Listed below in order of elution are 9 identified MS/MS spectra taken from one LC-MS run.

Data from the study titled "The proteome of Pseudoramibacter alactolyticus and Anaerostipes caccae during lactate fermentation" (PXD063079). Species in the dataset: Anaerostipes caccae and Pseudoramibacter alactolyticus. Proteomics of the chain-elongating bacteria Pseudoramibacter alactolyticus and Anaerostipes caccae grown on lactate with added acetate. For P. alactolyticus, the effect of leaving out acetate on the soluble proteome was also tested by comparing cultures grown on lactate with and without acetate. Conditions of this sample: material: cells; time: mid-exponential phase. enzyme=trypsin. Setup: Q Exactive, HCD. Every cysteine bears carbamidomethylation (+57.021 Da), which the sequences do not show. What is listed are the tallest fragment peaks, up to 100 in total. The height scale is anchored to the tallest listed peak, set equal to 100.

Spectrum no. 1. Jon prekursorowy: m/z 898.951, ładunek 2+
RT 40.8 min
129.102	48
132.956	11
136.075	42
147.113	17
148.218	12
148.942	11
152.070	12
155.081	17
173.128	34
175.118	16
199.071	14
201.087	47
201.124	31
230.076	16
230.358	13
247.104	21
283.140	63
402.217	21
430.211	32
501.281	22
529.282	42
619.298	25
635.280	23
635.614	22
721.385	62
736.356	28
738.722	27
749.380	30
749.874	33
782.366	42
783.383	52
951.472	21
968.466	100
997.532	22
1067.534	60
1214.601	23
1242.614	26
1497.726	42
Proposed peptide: EAVPGQFVSVYVNDGSK with an M+1 precursor
Assignment confidence: probable, 85%
Competing matches: n/a
Chemical formula: C80H122N20O27; Monoisotopic mass: 1794.8788 Da
Marked peaks:
y1-H2O 129.10
immonium Y 136.08
y1 147.11
b2 201.09
PGQ internal 283.14
y6 619.30
y7 782.37
y9 968.47
y10 1067.53
y11 1214.60

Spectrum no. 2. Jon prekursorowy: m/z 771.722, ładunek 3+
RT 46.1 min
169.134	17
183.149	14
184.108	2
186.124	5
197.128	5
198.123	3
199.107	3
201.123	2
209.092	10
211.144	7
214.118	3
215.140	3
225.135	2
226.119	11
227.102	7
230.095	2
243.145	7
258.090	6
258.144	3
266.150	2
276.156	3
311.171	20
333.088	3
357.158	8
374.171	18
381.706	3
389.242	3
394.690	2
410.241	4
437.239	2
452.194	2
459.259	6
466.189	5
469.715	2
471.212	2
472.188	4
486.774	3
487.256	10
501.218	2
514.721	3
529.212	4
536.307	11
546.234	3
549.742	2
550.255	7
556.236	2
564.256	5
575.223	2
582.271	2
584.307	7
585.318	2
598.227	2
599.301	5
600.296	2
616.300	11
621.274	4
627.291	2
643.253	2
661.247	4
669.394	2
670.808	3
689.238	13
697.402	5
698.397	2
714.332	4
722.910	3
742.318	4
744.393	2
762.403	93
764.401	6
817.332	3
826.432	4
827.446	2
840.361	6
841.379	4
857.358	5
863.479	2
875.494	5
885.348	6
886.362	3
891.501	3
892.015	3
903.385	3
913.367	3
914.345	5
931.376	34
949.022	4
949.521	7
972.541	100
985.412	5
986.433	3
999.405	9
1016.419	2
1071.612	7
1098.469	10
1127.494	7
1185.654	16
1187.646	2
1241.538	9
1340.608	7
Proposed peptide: NKPCVN[+0.9840]GCPVNVPIPEFIEK with an M+1 precursor
Assignment confidence: probable, 90%
Competing matches: n/a
Chemical formula: C102H162N26O31S2; Monoisotopic mass: 2311.1341 Da
Marked peaks:
PV-CO internal 169.13
PI-CO internal 183.15
VN-CO internal 186.12
PV internal 197.13
PE-CO internal 199.11
PE-H2O internal 209.09
PI internal 211.14
VN internal 214.12
b2-H2O 225.14
b2-NH3 226.12
PE internal 227.10
PC-CO internal 230.10
b2 243.15
PC internal 258.09
y2-H2O 258.14
y2 276.16
PVN internal 311.17
N[+0.9840]GC internal 333.09
PCV internal 357.16
PEF internal 374.17
y6++ 381.71
y3 389.24
PVNV internal 410.24
PIPE internal 437.24
b8++ 466.19
PCVN[+0.9840] internal 472.19
y8++ 486.77
IPEF internal 487.26
b9++ 514.72
PCVN[+0.9840]G internal 529.21
y4 536.31
b10++ 564.26
b5-NH3 582.27
PIPEF internal 584.31
b5 599.30
PEFIE internal 616.30
b11++ 621.27
b12++ 670.81
PCVN[+0.9840]GC internal 689.24
b6 714.33
y6-H2O 744.39
y6 762.40
y7 875.49
a8 903.39
b8-H2O 913.37
b8-NH3 914.35
b8 931.38
y8 972.54
y9 1071.61
b10 1127.49
y10 1185.65
b11 1241.54
b12 1340.61

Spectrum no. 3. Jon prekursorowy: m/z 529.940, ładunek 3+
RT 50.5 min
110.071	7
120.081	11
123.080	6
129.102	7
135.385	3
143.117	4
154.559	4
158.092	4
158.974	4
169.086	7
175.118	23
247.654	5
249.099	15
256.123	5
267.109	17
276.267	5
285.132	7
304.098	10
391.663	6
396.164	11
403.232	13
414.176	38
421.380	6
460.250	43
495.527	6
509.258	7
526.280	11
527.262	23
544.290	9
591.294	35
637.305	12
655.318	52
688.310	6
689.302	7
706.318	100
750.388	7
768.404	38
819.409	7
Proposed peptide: EHFLQLIDMGIDR with an M+1 precursor
Assignment confidence: secure, 99%
Competing matches: n/a
Chemical formula: C70H111N19O21S; Monoisotopic mass: 1585.7923 Da
Marked peaks:
immonium H 110.07
immonium F 120.08
y1-NH3 158.09
y1 175.12
b2-H2O 249.10
b2 267.11
HF internal 285.13
DMG internal 304.10
b3-H2O 396.16
y3 403.23
b3 414.18
y4 460.25
b4-H2O 509.26
HFLQ internal 526.28
b4 527.26
y5 591.29
b5-H2O 637.31
b5 655.32
y6-H2O 688.31
y6-NH3 689.30
y6 706.32
b6-H2O 750.39
b6 768.40
y7 819.41

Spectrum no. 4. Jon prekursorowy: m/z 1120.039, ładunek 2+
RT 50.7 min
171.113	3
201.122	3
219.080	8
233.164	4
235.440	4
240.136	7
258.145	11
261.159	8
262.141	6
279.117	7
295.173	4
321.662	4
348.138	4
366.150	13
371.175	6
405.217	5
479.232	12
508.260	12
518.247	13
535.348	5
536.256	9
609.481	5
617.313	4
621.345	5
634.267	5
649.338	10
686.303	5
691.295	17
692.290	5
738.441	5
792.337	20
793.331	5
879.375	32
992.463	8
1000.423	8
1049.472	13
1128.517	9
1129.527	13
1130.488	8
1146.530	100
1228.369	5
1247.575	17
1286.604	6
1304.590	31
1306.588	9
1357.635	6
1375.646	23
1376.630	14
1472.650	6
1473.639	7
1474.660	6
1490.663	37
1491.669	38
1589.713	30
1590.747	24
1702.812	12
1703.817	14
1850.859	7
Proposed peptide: GISMFLVDAGTPGLSTGNEEDK with an M+1 precursor
Assignment confidence: secure, 99%
Competing matches: n/a
Chemical formula: C95H152N24O36S; Monoisotopic mass: 2237.0522 Da
Marked peaks:
b2 171.11
IS internal 201.12
SM internal 219.08
FL-CO internal 233.16
b3-H2O 240.14
b3 258.15
FL internal 261.16
y2 262.14
MF internal 279.12
SMF-H2O internal 348.14
SMF internal 366.15
b4-H2O 371.18
ISMF internal 479.23
a5 508.26
b5-H2O 518.25
b5 536.26
a6 621.35
y5 634.27
b6 649.34
y6 691.30
y7 792.34
y8 879.38
y9 992.46
y10 1049.47
y11-H2O 1128.52
y11-H2O 13C 1129.53
y11 1146.53
y12 1247.58
y13-H2O 1286.60
y13 1304.59
y14-H2O 1357.64
y14 1375.65
y15-H2O 1472.65
y15-NH3 1473.64
y15 1490.66
y15 13C 1491.67
y16 1589.71
y17 1702.81
y17 13C 1703.82

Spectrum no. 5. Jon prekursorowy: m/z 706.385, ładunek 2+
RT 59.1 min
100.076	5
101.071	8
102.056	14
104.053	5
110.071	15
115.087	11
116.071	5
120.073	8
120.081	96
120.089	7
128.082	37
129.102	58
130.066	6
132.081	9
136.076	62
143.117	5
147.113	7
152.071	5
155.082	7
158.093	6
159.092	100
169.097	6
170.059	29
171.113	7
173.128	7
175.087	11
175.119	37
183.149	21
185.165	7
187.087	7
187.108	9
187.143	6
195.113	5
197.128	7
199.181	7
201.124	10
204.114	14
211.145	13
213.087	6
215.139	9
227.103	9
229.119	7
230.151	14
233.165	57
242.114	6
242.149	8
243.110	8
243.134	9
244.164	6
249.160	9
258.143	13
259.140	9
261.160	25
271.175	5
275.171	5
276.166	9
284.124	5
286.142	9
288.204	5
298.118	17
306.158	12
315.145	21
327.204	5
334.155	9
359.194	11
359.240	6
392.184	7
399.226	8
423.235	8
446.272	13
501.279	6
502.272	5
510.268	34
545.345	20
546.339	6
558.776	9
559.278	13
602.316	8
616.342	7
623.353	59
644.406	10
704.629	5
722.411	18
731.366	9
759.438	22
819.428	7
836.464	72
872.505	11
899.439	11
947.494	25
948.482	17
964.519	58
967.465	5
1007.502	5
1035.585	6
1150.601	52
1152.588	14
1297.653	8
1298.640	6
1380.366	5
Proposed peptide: IFWQNVLSFTR with an M+1 precursor
Assignment confidence: secure, 99%
Competing matches: n/a
Chemical formula: C68H99N17O16; Monoisotopic mass: 1409.7456 Da
Marked peaks:
immonium Q 101.07
immonium F 120.08
y1-NH3 158.09
immonium W 159.09
LS-CO internal 173.13
y1 175.12
LS internal 201.12
a2 233.17
QN internal 243.11
y2-NH3 259.14
b2 261.16
y2 276.17
FW-CO internal 306.16
WQ internal 315.15
NVL internal 327.20
FW internal 334.16
y3 423.24
y4 510.27
y5 623.35
y6 722.41
y7-NH3 819.43
y7 836.46
y8-NH3 947.49
y8 964.52
y9 1150.60
y10 1297.65

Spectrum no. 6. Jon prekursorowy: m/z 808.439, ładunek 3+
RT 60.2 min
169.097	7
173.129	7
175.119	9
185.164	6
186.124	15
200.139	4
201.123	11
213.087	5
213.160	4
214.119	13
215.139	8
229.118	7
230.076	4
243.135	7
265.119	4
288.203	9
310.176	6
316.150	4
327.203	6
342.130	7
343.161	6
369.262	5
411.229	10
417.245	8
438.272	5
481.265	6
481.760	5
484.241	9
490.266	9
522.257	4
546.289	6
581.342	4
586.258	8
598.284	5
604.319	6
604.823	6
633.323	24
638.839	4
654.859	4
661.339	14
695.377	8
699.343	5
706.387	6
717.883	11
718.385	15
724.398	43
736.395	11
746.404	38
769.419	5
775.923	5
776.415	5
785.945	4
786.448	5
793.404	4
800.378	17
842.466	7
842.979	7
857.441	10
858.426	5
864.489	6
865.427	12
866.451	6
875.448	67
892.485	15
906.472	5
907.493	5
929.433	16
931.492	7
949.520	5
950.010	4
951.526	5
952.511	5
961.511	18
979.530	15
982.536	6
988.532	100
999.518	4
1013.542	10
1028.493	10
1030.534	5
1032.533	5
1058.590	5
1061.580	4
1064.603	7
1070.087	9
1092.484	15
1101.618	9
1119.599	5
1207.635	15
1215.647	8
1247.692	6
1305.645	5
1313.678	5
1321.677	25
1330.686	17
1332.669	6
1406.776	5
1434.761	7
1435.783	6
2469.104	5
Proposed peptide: VIREPEPASIDNIIELSEEIR with an M+1 precursor
Assignment confidence: secure, 99%
Competing matches: n/a
Chemical formula: C105H176N28O37; Monoisotopic mass: 2421.2751 Da
Marked peaks:
PA internal 169.10
SI-CO internal 173.13
y1 175.12
a2 185.16
SI internal 201.12
b2 213.16
IE-CO internal 215.14
ID internal 229.12
DN internal 230.08
IE internal 243.14
y2 288.20
SID internal 316.15
IDN internal 343.16
b3 369.26
b7++ 411.23
y3 417.25
PASID internal 484.24
b9++ 490.27
y4 546.29
PASIDN internal 598.28
b11++ 604.32
b11++ 13C 604.82
y5 633.32
b12++ 661.34
b6-H2O 706.39
b13++ 717.88
b13++ 13C 718.39
b6 724.40
y6 746.40
y7-H2O 857.44
y7-NH3 858.43
a8 864.49
y7 875.45
b8 892.49
a9 951.53
b9-H2O 961.51
b9 979.53
y8 988.53
y9 1101.62
b11 1207.64
y10 1215.65
b12 1321.68
y11 1330.69
b13 1434.76

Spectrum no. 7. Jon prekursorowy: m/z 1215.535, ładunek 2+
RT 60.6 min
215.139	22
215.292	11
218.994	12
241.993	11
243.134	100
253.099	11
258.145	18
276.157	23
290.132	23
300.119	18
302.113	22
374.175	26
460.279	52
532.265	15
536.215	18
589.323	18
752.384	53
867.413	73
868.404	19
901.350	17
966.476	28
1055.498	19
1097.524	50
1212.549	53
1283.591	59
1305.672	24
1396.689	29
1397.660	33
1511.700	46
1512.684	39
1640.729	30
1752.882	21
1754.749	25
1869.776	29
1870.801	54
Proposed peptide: IEMWDNEDLADMVDYEALEK with an M+1 precursor
Assignment confidence: probable, 85%
Competing matches: IEMWDN[+0.9840]EDLADMVDYEALEK (outside chance, 15%)
Chemical formula: C105H157N23O39S2; Monoisotopic mass: 2428.0450 Da
Marked peaks, taking the likeliest candidate:
a2 215.14
b2 243.13
y2-H2O 258.15
y2 276.16
WD internal 302.11
b3 374.18
y4 460.28
y5 589.32
y6 752.38
y7 867.41
b7-NH3 901.35
y8 966.48
y9 1097.52
y10 1212.55
y11 1283.59
y12 1396.69
y13 1511.70
y14 1640.73

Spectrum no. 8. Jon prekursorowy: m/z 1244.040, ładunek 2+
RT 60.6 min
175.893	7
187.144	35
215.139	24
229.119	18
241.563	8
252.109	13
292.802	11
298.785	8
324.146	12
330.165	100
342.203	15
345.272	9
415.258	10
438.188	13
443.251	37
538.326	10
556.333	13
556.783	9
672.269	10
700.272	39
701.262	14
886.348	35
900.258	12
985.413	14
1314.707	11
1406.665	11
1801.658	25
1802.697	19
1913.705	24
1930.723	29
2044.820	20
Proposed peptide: TLDLLEEDDDVQDVWHNWDE with an M+1 precursor
Assignment confidence: probable, 90%
Competing matches: n/a
Chemical formula: C108H152N26O42; Monoisotopic mass: 2485.0557 Da
Marked peaks:
a2 187.14
b2 215.14
LD internal 229.12
HN internal 252.11
WH internal 324.15
b3 330.17
LDL internal 342.20
WHN internal 438.19
b4 443.25
b5-H2O 538.33
b5 556.33
y5 700.27
y6 886.35
y7 985.41
y15-NH3 1913.71
y15 1930.72

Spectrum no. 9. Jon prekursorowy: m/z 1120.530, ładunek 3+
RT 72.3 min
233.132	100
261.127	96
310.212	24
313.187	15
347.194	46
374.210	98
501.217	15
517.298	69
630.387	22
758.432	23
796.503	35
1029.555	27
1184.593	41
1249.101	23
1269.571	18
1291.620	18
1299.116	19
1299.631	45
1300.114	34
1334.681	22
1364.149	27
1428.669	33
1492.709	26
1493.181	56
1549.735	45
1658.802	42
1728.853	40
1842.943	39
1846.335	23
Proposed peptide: M[+15.9949]LLEEETECFAFLAGHESFAAAEGAIGIAEK with an M+2 precursor
Assignment confidence: probable, 90%
Competing matches: n/a
Chemical formula: C148H225N35O50S2; Monoisotopic mass: 3356.5581 Da
Marked peaks:
a2 233.13
b2 261.13
b3-CH4SO 310.21
y3 347.19
b3 374.21
LEEE internal 501.22
y5 517.30
y6 630.39
y8 758.43
y11 1029.56
y25++ 1299.12
y14 1334.68
y18 1728.85